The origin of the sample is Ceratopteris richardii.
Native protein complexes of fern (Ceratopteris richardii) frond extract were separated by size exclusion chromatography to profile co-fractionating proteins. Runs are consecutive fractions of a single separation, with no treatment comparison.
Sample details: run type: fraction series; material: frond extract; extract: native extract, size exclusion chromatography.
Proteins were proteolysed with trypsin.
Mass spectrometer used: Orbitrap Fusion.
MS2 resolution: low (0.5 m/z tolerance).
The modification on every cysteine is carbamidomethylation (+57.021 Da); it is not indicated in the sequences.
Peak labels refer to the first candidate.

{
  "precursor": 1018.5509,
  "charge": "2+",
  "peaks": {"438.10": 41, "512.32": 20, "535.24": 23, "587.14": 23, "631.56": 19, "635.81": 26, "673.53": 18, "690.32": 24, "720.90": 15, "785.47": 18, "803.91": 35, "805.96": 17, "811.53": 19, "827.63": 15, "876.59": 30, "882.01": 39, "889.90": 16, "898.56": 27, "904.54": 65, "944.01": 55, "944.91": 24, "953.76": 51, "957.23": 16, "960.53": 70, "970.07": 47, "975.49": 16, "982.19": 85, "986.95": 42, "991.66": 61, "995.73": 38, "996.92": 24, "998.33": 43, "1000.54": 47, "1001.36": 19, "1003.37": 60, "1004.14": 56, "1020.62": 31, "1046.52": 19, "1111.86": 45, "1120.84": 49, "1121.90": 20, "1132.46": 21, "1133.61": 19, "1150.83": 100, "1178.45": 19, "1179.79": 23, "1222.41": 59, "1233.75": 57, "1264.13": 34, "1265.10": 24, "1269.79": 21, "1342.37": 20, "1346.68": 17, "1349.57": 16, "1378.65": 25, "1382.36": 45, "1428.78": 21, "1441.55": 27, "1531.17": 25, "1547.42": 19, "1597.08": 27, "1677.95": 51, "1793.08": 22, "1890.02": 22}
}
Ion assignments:
- 673.53: b6-NH3
- 690.32: b6
- 785.47: b7-H2O
- 898.56: b8-H2O
- 904.54: y8
- 991.66: y9
- 1120.84: y10
- 1121.90: y10 13C
- 1233.75: y11
- 1346.68: y12
- 1677.95: b15
- 1793.08: b16
- 1890.02: b17
Best hit: LIYQTALLESGFILDDPK (prob. 99%)
Chemical formula: C95H150N20O29 | Monoisotopic mass: 2035.0878 Da | Intensity explained: 21% | Bonds covered: 8 of 17 | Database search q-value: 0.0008 | From protein: Endoplasmin homolog (KP509_32G055000, A0A8T2QTH4) | Protein's organism: Ceratopteris richardii | Neutral mass: 2035.087 Da